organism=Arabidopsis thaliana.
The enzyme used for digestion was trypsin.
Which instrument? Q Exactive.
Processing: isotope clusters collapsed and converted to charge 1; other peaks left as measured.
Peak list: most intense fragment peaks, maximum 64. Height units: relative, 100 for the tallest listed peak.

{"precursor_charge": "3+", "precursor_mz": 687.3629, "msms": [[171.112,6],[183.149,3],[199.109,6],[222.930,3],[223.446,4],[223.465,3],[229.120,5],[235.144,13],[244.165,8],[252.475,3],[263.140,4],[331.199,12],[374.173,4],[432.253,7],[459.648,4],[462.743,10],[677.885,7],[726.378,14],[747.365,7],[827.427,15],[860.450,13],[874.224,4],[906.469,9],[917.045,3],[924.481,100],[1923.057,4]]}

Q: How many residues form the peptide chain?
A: Peptide length = 18 residues.

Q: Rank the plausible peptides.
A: YVIEQGGLYLPTFFTSPK
Confidence: 0.99

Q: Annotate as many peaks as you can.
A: y2 = 244.165, y3 = 331.199, y6 = 726.378, y7 = 827.427, y8 = 924.481, y8(2+) = 462.743, b2 = 263.140, b7 = 747.365, b8 = 860.450, y8-H2O = 906.469, a2 = 235.144, GL internal = 171.112, PT internal = 199.109

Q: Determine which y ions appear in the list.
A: y2, y3, y6, y7 and y8.